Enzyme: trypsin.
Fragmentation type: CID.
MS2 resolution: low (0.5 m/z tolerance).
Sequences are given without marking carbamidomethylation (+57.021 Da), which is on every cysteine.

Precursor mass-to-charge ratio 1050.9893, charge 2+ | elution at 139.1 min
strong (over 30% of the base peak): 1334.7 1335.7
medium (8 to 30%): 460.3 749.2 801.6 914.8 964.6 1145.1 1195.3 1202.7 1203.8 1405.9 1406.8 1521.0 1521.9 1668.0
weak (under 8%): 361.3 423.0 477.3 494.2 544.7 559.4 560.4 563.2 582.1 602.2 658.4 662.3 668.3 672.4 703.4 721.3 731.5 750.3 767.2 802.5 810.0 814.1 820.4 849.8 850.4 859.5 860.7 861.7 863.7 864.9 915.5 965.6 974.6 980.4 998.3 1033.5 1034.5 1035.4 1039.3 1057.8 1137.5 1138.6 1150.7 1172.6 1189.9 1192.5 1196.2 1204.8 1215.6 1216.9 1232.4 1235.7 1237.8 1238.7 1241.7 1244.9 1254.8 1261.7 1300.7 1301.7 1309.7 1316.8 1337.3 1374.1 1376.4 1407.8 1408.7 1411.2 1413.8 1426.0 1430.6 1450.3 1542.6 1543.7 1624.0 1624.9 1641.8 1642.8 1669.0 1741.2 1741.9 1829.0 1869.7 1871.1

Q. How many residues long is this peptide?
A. It has 18 residues.

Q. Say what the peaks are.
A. {"361.3": "y3", "460.3": "y4", "559.4": "y5", "560.4": "y5 isotope", "668.3": "a6", "672.4": "y6", "749.2": "b7-18", "750.3": "b7-18 isotope", "801.6": "y7", "802.5": "y7 isotope", "914.8": "y15^2", "964.6": "y8", "965.6": "y8 isotope", "1137.5": "b10", "1138.6": "b10 isotope", "1150.7": "y9", "1237.8": "y10", "1300.7": "b11", "1301.7": "b11 isotope", "1316.8": "y11-18", "1334.7": "y11", "1335.7": "y11 isotope", "1405.9": "y12", "1406.8": "y12 isotope", "1521.0": "y13", "1521.9": "y13 isotope", "1542.6": "b13", "1543.7": "b13 isotope", "1641.8": "b14", "1642.8": "b14 isotope", "1668.0": "y14", "1669.0": "y14 isotope"}

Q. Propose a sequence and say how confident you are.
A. SSVCFDAPSWYELVVEGR, 99%

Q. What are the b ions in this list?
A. b10, b11, b13 and b14.

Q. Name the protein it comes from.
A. Octanoyltransferase LipM (lipM, A0A0H3K8B7), residues 146 to 163.

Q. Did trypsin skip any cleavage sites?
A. Missed cleavages: none.

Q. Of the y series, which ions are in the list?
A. y3, y4, y5, y6, y7, y8, y9, y10, y11, y12, y13, y14 and y15.